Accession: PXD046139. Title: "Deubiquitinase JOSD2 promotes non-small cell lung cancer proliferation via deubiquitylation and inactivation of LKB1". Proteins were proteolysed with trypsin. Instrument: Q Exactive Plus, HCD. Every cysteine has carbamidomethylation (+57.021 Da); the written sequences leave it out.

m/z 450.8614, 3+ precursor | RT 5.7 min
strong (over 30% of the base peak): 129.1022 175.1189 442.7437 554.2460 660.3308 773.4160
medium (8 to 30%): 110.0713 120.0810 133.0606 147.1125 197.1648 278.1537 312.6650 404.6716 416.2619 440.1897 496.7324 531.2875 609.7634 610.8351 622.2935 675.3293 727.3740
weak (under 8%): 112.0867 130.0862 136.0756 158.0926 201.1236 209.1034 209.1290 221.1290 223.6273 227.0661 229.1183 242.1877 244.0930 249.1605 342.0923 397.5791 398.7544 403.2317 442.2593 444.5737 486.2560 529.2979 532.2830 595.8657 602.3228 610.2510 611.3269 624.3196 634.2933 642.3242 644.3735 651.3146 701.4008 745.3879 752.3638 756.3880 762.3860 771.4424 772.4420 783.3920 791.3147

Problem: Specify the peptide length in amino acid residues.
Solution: 11 residues.

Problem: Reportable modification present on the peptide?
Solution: No, nothing to report.

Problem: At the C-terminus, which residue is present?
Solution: Arginine, R.

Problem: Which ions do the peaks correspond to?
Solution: 175.1189 (y1+), 223.6273 (y3++), 404.6716 (y6++), 440.1897 (y7++), 496.7324 (y8++), 554.2460 (y9++), 244.0930 (b2+), 158.0926 (y1-NH3+), 791.3147 (y6-NH3+), 609.7634 (y10-NH3++), 227.0661 (b2-NH3+), 342.0923 (b3-NH3+), 112.0867 (R-NH3 immonium)

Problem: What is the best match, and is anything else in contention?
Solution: {"DQDLASCDRDR": "99%"}

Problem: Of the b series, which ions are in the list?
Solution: b2.

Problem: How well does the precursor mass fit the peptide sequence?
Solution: That is an error of -0.5 ppm, since the calculated m/z is 450.8616.

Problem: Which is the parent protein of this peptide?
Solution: Putative RNA-binding protein Luc7-like 2 (LUC7L2, Q9Y383), residues 342 to 352.